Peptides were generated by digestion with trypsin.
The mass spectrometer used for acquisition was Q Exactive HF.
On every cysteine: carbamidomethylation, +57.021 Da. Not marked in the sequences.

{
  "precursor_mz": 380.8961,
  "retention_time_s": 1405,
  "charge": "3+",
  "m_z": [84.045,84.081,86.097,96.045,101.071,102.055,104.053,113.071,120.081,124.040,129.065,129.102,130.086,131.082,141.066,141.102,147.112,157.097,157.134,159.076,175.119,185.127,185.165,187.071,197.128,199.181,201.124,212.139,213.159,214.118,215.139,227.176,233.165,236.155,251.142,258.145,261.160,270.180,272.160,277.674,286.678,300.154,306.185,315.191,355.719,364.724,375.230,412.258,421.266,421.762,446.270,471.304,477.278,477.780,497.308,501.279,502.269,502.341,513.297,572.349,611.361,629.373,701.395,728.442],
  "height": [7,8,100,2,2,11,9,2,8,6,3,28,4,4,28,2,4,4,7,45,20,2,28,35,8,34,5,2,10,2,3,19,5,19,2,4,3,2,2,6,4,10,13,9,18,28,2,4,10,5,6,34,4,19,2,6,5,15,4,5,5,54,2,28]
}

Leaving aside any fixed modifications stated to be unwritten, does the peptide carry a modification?
None.

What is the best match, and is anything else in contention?
GELLVGTPAKR (99%)

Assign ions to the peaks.
E-18 immonium = 84.045 | K-17 immonium = 84.081 | L/I immonium = 86.097 | E immonium = 102.055 | internal VG-28 = 129.102 | internal VG = 157.097 | a_2 = 159.076 | y_1 = 175.119 | internal LV-28 = 185.165 | b_2 = 187.071 | internal LL-28 = 199.181 | internal LV = 213.159 | internal LL = 227.176 | y_4^2 = 236.155 | internal VGT = 258.145 | internal LVG = 270.180 | a_3 = 272.160 | y_5-18^2 = 277.674 | y_5^2 = 286.678 | b_3 = 300.154 | y_6-18^2 = 306.185 | y_6^2 = 315.191 | y_7-18^2 = 355.719 | y_7^2 = 364.724 | y_8-18^2 = 412.258 | y_8^2 = 421.266 | y_4 = 471.304 | y_5 = 572.349 | y_6-18 = 611.361 | y_6 = 629.373 | y_7 = 728.442

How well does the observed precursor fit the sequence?
The calculated m/z is 380.8960, so the error is +0.2 ppm.

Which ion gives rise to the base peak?
The peak at m/z 86.097 belongs to L/I immonium, i.e. the immonium ion of leucine or isoleucine.